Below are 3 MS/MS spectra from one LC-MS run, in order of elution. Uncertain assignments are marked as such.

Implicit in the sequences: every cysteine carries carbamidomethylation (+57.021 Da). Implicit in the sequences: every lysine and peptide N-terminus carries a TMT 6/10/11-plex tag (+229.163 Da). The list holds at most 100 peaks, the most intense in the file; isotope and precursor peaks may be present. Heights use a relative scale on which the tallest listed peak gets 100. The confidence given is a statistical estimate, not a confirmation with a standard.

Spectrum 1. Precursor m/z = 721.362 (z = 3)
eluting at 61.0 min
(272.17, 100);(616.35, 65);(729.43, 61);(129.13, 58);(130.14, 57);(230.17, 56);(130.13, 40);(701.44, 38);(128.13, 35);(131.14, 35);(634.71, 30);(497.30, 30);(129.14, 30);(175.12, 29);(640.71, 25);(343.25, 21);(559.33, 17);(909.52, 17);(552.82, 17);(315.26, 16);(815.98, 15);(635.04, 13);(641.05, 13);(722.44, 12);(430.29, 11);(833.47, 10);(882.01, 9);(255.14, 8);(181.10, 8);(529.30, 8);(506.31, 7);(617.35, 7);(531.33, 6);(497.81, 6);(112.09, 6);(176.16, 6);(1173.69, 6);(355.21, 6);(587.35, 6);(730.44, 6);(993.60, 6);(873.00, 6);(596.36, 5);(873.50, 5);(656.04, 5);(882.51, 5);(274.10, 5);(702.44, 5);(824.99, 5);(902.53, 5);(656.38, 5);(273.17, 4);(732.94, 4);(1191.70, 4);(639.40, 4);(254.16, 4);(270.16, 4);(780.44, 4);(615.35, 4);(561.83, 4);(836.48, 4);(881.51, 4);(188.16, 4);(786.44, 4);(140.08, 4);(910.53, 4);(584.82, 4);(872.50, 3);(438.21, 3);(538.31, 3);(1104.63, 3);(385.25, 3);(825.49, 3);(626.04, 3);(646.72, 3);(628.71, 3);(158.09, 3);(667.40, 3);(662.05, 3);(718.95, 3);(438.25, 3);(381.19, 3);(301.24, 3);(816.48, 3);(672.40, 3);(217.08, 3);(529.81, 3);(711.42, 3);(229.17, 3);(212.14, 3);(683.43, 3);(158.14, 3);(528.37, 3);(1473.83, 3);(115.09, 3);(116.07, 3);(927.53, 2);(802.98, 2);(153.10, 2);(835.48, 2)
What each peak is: [(175.12, "y1"), (272.17, "y2"), (343.25, "b1"), (430.29, "b2"), (559.33, "b3"), (616.35, "b4"), (729.43, "b5"), (158.09, "y1-17"), (254.16, "y2-18"), (255.14, "y2-17"), (355.21, "y3-98"), (529.30, "y7-98^2+"), (711.42, "b5-18"), (909.52, "b7-98"), (732.94, "b10-98^2+"), (315.26, "a1"), (531.33, "a3"), (701.44, "a5"), (217.08, "int(SE)"), (274.10, "int(SEG)"), (112.09, "imm. R-17"), (230.17, "whole tag"), (128.13, "tag reporter"), (129.13, "tag reporter"), (129.14, "tag reporter"), (130.13, "tag reporter"), (130.14, "tag reporter"), (131.14, "tag reporter"), (273.17, "y2 13C"), (529.81, "y7-98^2+ 13C"), (617.35, "b4 13C"), (702.44, "a5 13C"), (730.44, "b5 13C"), (910.53, "b7-98 13C")]
Sequence: ISEGLPT[Phospho]PTKM[Oxidation]T[Phospho]PR
ID confidence: high
Also possible: ISEGLPTPT[Phospho]KM[Oxidation]T[Phospho]PR [very low]
Explained intensity: 66% | Order taken from the database: P6-T12

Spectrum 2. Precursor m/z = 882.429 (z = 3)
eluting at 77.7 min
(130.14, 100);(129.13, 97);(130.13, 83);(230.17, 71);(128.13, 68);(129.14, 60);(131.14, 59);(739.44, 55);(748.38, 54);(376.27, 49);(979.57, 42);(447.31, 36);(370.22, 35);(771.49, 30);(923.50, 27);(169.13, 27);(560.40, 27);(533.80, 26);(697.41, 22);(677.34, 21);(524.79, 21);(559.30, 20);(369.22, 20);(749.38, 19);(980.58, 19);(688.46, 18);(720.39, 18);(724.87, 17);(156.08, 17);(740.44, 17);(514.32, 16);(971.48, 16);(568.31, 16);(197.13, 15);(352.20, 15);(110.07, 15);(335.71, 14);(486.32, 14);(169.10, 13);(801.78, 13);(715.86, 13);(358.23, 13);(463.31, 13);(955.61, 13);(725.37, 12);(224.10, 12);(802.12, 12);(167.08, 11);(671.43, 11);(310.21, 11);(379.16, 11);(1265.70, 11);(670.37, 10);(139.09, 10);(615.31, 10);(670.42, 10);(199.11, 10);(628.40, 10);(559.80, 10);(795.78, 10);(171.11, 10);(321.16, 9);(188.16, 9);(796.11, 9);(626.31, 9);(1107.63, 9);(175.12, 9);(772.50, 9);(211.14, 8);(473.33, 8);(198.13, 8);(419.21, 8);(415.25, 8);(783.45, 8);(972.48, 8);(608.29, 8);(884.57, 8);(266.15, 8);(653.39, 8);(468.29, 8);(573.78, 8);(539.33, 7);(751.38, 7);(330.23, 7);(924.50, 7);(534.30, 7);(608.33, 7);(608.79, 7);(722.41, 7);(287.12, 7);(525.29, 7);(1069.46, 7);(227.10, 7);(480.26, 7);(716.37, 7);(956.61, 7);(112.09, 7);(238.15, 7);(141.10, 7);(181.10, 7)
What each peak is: [(376.27, "y1"), (447.31, "y2"), (560.40, "y3"), (688.46, "y4"), (358.23, "b2"), (415.25, "b3"), (514.32, "b4"), (670.42, "b5"), (335.71, "b5^2+"), (419.21, "b6^2+"), (573.78, "b9^2+"), (671.43, "y4-17"), (771.49, "y5-64"), (884.57, "y6-64"), (955.61, "y7-64"), (559.30, "y8-17^2+"), (653.39, "b5-17"), (739.44, "b6-98"), (370.22, "b6-98^2+"), (524.79, "b9-98^2+"), (608.29, "b10-98^2+"), (330.23, "a2"), (486.32, "a4"), (112.09, "imm. R-17"), (230.17, "whole tag"), (128.13, "tag reporter"), (129.13, "tag reporter"), (129.14, "tag reporter"), (130.13, "tag reporter"), (130.14, "tag reporter"), (131.14, "tag reporter"), (525.29, "b9-98^2+ 13C"), (559.80, "y8-17^2+ 13C"), (608.79, "b10-98^2+ 13C"), (740.44, "b6-98 13C"), (772.50, "y5-64 13C"), (956.61, "y7-64 13C")]
Sequence: GAGVRS[Phospho]PPDS[Phospho]PTDALM[Oxidation]QLAK
ID confidence: moderate
Also possible: GAGVRS[Phospho]PPDSPT[Phospho]DALM[Oxidation]QLAK [very low]

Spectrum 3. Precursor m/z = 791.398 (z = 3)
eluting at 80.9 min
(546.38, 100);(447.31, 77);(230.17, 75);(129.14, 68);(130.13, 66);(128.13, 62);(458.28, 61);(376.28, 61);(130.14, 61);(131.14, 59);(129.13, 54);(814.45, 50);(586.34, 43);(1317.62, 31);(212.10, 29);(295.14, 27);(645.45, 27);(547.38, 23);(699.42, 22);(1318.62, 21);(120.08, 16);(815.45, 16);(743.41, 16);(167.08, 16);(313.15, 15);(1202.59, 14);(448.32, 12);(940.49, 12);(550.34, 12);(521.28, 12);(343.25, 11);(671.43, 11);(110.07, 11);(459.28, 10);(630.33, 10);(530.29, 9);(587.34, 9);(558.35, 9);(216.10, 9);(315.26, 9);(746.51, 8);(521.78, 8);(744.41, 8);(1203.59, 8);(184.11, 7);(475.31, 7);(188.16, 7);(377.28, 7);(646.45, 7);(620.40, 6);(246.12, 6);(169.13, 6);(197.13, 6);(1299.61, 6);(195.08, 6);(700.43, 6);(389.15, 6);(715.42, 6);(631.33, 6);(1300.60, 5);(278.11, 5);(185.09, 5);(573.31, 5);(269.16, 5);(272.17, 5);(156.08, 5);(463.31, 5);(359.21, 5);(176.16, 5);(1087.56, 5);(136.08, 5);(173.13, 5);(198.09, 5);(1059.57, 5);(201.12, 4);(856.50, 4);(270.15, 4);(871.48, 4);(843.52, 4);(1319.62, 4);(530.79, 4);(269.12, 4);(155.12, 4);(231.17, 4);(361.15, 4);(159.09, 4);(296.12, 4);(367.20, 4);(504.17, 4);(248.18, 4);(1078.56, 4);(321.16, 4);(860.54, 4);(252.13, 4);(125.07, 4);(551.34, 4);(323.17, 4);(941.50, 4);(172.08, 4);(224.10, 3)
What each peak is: [(376.28, "y1"), (447.31, "y2"), (546.38, "y3"), (645.45, "y4"), (860.54, "y6"), (343.25, "b1"), (458.28, "b2"), (586.34, "b3"), (699.42, "b4"), (814.45, "b5"), (871.48, "b6"), (843.52, "y6-17"), (940.49, "b7-98"), (1087.56, "b8-98"), (1202.59, "b9-98"), (1317.62, "b10-98"), (315.26, "a1"), (558.35, "a3"), (671.43, "a4"), (173.13, "int(TV-28)"), (184.11, "int(PN-28)"), (198.09, "int(NT-18)"), (201.12, "int(TV)"), (212.10, "int(PN)"), (216.10, "int(NT)"), (295.14, "int(PNT-18)"), (313.15, "int(PNT)"), (120.08, "imm. F"), (230.17, "whole tag"), (128.13, "tag reporter"), (129.13, "tag reporter"), (129.14, "tag reporter"), (130.13, "tag reporter"), (130.14, "tag reporter"), (131.14, "tag reporter"), (231.17, "whole tag 13C"), (377.28, "y1 13C"), (448.32, "y2 13C"), (459.28, "b2 13C"), (547.38, "y3 13C"), (587.34, "b3 13C"), (646.45, "y4 13C"), (700.43, "b4 13C"), (815.45, "b5 13C"), (941.50, "b7-98 13C"), (1203.59, "b9-98 13C"), (1318.62, "b10-98 13C"), (1319.62, "b10-98 13C2")]
Sequence: LDQLDGS[Phospho]FDDPNTVVAK
ID confidence: very high
Explained intensity: 80% | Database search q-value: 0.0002 | Order taken from the database: S7-P11, N12-T13

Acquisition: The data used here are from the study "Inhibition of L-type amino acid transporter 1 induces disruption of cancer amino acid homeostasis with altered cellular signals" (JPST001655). The sample comes from Homo sapiens. Sample details: material: biliary tract cancer cells; strain: KKU-213; time: 30 min; extract: Fe(III)-IMAC phosphopeptide enrichment. Digestion protease: trypsin. Which instrument? Q Exactive.